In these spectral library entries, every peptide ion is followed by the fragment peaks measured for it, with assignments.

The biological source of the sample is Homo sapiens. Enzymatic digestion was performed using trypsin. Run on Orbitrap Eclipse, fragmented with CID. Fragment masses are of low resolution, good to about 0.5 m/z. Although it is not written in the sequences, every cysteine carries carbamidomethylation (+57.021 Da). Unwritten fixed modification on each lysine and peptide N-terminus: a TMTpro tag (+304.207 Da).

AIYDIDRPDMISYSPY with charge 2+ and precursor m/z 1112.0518
376.28 6 b1; 682.64 20 b9++; 748.13 7 b10++; 767.46 27 b4; 768.43 13 b4 M+1; 804.63 14 b11++; 848.25 17 b12++; 898.54 13
920.69 13; 921.44 6; 929.73 25 b13++; 930.48 8; 958.75 10; 963.96 9 b14-H2O++; 964.56 31; 973.32 100 b14++
974.01 15; 975.27 6 y8; 981.70 7; 995.55 28 b6; 996.46 13 b6 M+1; 1021.81 13 b15++; 1078.93 6; 1088.26 8
1094.48 9; 1095.42 7; 1151.57 7 b7; 1152.51 7; 1228.56 28 y10; 1229.57 22 y10 M+1; 1363.72 13 b9; 1364.68 13 b9 M+1
1456.65 18 y12; 1457.69 23; 1485.67 8; 1608.81 6; 1734.83 7 y14; 1735.76 12; 1848.80 9; 1945.92 12
Probability correct: 0.99